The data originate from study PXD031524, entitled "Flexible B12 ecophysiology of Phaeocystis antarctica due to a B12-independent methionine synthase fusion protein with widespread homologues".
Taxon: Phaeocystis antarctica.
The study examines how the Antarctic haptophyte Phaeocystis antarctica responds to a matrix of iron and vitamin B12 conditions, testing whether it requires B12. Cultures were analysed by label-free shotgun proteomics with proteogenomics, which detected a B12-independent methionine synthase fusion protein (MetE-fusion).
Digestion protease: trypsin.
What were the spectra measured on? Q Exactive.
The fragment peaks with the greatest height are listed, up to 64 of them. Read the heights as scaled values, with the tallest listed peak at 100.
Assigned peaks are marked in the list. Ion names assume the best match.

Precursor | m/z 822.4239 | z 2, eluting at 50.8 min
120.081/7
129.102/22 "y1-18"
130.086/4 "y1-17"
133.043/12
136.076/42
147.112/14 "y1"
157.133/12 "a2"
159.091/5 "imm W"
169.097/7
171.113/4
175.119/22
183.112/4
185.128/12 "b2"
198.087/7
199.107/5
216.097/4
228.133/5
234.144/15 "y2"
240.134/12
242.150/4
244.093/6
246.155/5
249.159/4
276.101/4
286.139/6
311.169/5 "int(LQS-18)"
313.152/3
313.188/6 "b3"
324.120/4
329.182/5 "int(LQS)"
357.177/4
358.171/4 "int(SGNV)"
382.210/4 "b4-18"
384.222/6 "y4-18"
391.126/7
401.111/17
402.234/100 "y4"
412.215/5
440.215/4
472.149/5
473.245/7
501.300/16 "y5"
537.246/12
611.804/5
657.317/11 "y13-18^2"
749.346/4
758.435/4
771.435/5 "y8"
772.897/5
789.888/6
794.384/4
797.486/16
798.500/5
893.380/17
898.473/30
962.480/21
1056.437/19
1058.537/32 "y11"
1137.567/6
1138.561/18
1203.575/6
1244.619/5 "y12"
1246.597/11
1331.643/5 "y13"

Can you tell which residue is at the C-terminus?
Lysine, i.e. K.

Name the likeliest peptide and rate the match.
ALQSWAESGNVVPASK
Confidence in the match: 0.99

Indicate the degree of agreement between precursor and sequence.
Referenced to the computed m/z of 822.4230, the error is +1.1 ppm.

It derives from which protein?
Uncharacterized AAA domain-containing protein ycf46 (ycf46, G9FI47), residues 476 to 491.

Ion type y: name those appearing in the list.
y1, y2, y4, y5, y8, y11, y12 and y13.